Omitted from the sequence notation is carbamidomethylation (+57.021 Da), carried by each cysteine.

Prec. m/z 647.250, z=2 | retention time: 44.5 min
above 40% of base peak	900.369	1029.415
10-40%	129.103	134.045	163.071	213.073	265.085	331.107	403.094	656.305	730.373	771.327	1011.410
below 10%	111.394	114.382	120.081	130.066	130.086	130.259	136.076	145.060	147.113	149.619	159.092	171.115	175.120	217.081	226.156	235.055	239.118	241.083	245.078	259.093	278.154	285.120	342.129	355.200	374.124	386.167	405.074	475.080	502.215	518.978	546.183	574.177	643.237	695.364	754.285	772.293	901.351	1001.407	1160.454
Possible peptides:
#1 KPEDWDEEMD, probability 99%
Monoisotopic mass: 1292.4867 Da
Bond coverage: 7 of 9
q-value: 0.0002
Organism: Homo sapiens
Peptide ends: one end was not made by the enzyme
Explained peaks:
134.05 y1
159.09 immonium W
217.08 internal ED-CO
226.16 b2
241.08 internal EE-H2O
245.08 internal ED
259.09 internal EE
265.09 y2
342.13 internal PED
355.20 b3
386.17 b6++
546.18 internal EDWD
643.24 internal PEDWD
656.31 b5
771.33 b6
900.37 b7
1011.41 b8-H2O
1029.42 b8
1160.45 b9

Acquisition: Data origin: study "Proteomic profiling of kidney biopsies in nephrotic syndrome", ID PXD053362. This one is from Homo sapiens. Proteins were digested with trypsin. Spectra were recorded on Orbitrap Exploris 480 using HCD fragmentation.